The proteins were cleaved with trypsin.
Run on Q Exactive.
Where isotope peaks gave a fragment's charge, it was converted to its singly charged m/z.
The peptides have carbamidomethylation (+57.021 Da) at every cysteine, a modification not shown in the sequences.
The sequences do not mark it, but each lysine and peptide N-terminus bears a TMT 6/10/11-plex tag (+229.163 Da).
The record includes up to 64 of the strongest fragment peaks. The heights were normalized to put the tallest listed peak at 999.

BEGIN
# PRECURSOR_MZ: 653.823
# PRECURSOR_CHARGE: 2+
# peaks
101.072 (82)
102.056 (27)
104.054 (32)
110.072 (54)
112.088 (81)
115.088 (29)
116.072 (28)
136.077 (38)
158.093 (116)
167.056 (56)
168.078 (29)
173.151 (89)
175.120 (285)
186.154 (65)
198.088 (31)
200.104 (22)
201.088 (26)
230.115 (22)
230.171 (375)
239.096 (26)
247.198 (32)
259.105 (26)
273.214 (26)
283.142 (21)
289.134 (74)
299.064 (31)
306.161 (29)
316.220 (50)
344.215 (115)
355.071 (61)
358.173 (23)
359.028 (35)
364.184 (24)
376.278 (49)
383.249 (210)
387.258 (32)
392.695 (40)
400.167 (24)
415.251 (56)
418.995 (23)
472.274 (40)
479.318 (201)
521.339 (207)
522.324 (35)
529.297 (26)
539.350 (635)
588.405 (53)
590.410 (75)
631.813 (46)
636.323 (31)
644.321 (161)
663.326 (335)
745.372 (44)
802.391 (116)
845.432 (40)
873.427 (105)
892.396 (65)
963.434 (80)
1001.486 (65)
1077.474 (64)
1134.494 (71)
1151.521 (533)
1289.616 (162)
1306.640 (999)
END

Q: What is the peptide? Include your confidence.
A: NAGGDTGAQMR
Match confidence: 0.99
Close rivals: none found

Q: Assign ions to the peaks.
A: 101.072 [imm(Q)], 104.054 [imm(M)], 112.088 [imm(R-NH3)], 158.093 [y1-NH3], 175.120 [y1], 230.115 [TGA internal], 230.171 [cleaved tag], 289.134 [y2-NH3], 306.161 [y2], 316.220 [a1], 344.215 [b1], 358.173 [TGAQ internal], 387.258 [a2], 415.251 [b2], 472.274 [b3], 529.297 [b4], 644.321 [b5], 663.326 [y6], 745.372 [b6], 802.391 [b7], 845.432 [a8], 873.427 [b8], 892.396 [y9], 963.434 [y10], 1001.486 [b9], 1306.640 [prec]

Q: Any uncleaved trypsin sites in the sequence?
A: The peptide contains none.

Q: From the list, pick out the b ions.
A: b1, b2, b3, b4, b5, b6, b7, b8 and b9.

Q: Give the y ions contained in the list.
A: y1, y2, y6, y9 and y10.